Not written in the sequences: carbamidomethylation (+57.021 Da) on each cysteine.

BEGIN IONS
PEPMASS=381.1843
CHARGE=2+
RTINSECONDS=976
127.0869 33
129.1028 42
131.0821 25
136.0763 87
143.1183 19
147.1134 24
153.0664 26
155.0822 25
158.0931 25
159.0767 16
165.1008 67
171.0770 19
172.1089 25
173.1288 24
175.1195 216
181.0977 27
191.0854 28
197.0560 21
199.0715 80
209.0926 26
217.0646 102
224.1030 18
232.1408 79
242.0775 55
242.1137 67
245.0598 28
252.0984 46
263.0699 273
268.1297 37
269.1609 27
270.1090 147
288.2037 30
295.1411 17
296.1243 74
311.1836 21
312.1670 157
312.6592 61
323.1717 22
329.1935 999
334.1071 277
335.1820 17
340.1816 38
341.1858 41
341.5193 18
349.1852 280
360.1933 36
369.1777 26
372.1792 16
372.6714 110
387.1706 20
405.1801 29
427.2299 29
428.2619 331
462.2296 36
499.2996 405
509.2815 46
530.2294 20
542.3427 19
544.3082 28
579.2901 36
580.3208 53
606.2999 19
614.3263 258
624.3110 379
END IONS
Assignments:
- 175.1195: y1 +R
- 232.1408: y2 +G
- 329.1935: y3 +P
- 428.2619: y4 +V
- 499.2996: y5 +A
- 614.3263: y6 +D
- 263.0699: b2 +M(+15.99)D
- 334.1071: b3 +A
- 530.2294: b5 +VP
- 158.0931: y1-17
- 311.1836: y3-18
- 312.1670: y3-17
- 199.0715: b2-64
- 245.0598: b2-18
- 270.1090: b3-64
- 369.1777: b4-64
- 349.1852: precursor-64^2
- 372.1792: precursor-18^2
- 372.6714: precursor-17^2
- 127.0869: internal PG-28
- 155.0822: internal PG
Interpretation: M(+15.99)DAVPGR
Confidence: firm, 99%
PTMs: oxidation on M1 | Molecular formula: C30H52N10O11S | Theoretical neutral mass: 760.3538 Da | Precursor error: +0.4 ppm | Intensity explained: 67% | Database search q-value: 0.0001 | Residues whose order the peaks leave open: none

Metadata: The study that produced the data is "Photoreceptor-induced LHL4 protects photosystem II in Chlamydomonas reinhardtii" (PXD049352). The analysed material came from Chlamydomonas reinhardtii. Mildly lysed cells crosslinked with DMTMM, thylakoids purified and separated by BN-PAGE; LHL4 bands excised, re-crosslinked, in-gel digested; 180 min LC gradient, Orbitrap Exploris 480, stepped HCD, charge 3-8. Cleaved with trypsin. The peptides were measured on Orbitrap Exploris 480.